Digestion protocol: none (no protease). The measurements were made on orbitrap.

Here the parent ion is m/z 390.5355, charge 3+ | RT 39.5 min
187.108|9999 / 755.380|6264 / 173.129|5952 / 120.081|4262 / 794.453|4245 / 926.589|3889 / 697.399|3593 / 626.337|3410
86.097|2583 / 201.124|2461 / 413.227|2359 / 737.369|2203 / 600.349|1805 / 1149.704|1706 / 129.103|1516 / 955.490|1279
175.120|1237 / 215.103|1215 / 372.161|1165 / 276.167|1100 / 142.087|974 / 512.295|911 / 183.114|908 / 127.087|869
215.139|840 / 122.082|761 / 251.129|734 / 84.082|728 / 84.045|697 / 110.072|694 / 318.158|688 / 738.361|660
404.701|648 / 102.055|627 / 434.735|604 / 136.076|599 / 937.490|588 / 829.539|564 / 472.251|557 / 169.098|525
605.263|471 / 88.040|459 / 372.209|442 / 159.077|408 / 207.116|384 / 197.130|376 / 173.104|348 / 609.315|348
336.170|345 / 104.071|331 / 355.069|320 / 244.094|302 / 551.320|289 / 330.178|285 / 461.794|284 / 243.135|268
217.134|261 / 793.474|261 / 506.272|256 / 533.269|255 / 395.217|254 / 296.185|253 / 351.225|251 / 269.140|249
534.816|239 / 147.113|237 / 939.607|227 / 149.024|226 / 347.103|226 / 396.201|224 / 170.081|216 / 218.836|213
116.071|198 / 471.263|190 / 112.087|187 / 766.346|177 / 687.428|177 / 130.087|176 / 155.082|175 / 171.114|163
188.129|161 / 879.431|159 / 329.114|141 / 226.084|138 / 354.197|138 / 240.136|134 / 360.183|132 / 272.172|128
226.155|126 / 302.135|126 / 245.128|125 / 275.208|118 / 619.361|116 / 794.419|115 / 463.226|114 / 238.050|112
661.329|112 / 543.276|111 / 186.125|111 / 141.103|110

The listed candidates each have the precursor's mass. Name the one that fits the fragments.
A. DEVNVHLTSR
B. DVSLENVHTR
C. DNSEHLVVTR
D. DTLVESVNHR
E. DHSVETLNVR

Option B, DVSLENVHTR.

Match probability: 99%
What each peak is: imm(E-H2O) 84.045, imm(L/I) 86.097, a1 88.040, imm(E) 102.055, imm(H) 110.072, imm(R-NH3) 112.087, int SL-CO 173.129, y1 175.120, int SL-H2O 183.114, a2 187.108, int SL 201.124, y3 2+ 207.116, b2 215.103, int LE-CO 215.139, int EN-H2O 226.084, int LE 243.135, int EN 244.094, y2 276.167, b3 302.135, y3-H2O 395.217, y3-NH3 396.201, y3 413.227, y7 2+ 434.735, y4 512.295, y5-NH3 609.315, y5 626.337, y6-H2O 737.369, y6-NH3 738.361, y6 755.380, y8-H2O 937.490, y8 955.490